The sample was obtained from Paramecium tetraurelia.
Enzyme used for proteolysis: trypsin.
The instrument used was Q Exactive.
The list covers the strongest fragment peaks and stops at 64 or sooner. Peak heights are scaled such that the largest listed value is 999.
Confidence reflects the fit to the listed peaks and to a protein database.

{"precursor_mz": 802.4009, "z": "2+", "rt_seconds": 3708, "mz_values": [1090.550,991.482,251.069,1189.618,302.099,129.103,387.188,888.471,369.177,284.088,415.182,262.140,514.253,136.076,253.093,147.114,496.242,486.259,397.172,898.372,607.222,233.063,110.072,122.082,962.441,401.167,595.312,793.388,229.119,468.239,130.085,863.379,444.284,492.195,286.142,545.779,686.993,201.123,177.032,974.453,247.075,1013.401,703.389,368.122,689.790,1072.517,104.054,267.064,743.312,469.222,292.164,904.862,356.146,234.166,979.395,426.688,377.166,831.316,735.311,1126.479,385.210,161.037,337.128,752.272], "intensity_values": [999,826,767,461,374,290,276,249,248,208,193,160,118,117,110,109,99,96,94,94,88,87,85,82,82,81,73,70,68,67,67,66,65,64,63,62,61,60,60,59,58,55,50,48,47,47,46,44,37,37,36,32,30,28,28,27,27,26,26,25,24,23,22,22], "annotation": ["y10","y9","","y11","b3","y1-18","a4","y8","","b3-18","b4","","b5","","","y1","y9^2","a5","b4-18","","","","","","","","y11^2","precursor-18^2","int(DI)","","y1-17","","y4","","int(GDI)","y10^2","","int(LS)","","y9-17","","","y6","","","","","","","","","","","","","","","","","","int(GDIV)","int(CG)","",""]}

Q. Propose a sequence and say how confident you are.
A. EGDIVVCGQCRPLSK (99%)